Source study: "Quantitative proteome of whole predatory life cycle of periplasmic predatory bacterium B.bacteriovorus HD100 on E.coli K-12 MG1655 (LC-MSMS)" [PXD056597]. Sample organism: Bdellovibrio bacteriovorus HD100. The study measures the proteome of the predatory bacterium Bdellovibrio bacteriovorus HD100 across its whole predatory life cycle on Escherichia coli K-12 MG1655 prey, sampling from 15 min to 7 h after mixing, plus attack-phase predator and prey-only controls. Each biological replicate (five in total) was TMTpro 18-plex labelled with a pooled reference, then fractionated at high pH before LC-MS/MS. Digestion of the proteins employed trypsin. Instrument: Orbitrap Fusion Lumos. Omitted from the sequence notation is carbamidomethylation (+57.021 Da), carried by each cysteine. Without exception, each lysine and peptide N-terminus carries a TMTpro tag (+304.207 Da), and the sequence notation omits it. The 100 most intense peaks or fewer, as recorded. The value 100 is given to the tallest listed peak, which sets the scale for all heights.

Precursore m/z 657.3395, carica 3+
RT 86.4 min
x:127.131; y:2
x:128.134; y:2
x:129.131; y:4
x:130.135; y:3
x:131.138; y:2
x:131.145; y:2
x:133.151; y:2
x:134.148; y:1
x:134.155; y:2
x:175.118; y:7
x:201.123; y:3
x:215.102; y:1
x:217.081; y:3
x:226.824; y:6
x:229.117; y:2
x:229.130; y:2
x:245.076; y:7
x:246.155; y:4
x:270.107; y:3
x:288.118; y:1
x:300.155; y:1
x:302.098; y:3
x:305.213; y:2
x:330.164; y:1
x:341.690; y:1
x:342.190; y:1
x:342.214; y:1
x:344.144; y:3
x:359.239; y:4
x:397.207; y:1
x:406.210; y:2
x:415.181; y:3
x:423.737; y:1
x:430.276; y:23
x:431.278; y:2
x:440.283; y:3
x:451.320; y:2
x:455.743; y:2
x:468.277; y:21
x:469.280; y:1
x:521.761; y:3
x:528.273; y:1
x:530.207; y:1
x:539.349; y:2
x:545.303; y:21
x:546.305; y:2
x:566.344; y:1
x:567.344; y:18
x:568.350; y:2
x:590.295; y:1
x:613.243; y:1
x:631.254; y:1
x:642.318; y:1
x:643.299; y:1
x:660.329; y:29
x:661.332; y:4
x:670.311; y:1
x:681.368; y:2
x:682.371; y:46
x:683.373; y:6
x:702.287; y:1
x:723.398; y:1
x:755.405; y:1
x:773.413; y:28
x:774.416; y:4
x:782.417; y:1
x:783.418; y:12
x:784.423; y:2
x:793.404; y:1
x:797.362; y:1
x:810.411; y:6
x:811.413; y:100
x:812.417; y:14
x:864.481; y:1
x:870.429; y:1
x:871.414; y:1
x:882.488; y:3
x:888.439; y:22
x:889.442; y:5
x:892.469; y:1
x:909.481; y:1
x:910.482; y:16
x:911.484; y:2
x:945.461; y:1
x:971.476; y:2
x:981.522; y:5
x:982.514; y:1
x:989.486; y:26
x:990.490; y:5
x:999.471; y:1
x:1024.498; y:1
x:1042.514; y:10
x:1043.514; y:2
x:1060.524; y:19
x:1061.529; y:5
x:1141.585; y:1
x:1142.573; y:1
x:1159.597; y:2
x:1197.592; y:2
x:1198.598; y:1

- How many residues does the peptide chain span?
  The peptide is 15 residues long.

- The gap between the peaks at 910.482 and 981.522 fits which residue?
  Gap: 71.040 | Match: alanine (A) | Residue mass: 71.037

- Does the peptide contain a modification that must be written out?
  None to report.

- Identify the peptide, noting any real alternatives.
  1. YVDEVATDLDDALAR (prob. 99%)

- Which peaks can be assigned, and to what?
  reporter (127.131), reporter (128.134), reporter (129.131), reporter (130.135), reporter (131.138), reporter (131.145), reporter (133.151), reporter (134.148), reporter (134.155), y1 (175.118), internal-EV-CO (201.123), internal-VD (215.102), internal-TD (217.081), internal-EV (229.117), y2-NH3 (229.130), internal-DE (245.076), y2 (246.155), internal-ATD-H2O (270.107), internal-ATD (288.118), internal-EVA (300.155), internal-DDA (302.098), cleaved tag (305.213), internal-TDL (330.164), y3-NH3 (342.214), internal-VDE (344.144), y3 (359.239), internal-DEVA (415.181), y4 (430.276), y4 isotope (431.278), a1 (440.283), b1 (468.277), b1 isotope (469.280), y10-H2O²⁺ (521.761), y5-NH3 (528.273), a2 (539.349), y5 (545.303), y5 isotope (546.305), b2 (567.344), b2 isotope (568.350), y6-H2O (642.318), y6-NH3 (643.299), y6 (660.329), y6 isotope (661.332), b3 (682.371), b3 isotope (683.373), y7-H2O (755.405), y7 (773.413), y7 isotope (774.416), a4 (783.418), a4 isotope (784.423), b4-H2O (793.404), b4 (811.413), b4 isotope (812.417), y8-H2O (870.429), y8-NH3 (871.414), a5 (882.488), y8 (888.439), y8 isotope (889.442), b5-H2O (892.469), b5 (910.482), b5 isotope (911.484), y9-H2O (971.476), b6 (981.522), y9 (989.486), y9 isotope (990.490), y10-H2O (1042.514), y10-H2O isotope (1043.514), y10 (1060.524), y10 isotope (1061.529), y11-H2O (1141.585), y11-NH3 (1142.573), y11 (1159.597), b8 (1197.592), b8 isotope (1198.598)

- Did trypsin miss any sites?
  It has none.

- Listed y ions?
  y1, y2, y3, y4, y5, y6, y7, y8, y9, y10 and y11.

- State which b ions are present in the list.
  b1, b2, b3, b4, b5, b6 and b8.